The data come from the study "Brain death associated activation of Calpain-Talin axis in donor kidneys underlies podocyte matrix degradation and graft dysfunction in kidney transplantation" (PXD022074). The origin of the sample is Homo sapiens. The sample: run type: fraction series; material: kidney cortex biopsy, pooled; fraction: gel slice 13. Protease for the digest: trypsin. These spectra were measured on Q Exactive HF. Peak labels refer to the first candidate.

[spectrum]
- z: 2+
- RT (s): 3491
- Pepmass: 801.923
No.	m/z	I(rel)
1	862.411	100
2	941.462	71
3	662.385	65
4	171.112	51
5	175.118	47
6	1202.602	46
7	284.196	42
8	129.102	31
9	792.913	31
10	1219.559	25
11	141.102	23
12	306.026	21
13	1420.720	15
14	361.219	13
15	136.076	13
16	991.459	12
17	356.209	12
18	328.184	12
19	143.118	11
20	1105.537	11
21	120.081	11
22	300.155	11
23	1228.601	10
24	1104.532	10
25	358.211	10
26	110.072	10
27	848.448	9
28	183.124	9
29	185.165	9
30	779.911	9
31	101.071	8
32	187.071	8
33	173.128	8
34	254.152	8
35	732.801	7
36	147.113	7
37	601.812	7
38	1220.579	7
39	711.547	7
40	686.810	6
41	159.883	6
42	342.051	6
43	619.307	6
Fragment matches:
imm. F	120.081
y1	175.118
b1	183.124
y3-NH3	358.211
y11^2	601.812
y6	662.385
p-H2O^2	792.913
y8	848.448
b8	941.462
y11	1202.602
b11	1228.601
y13	1420.720
Top candidate: (+26)-RAFPAWADTSVLSR (0.40); or AVLVDLEPGTMDSVR with an M+1 precursor (0.20); or none of these (0.40)
Observed mass: 1601.831 Da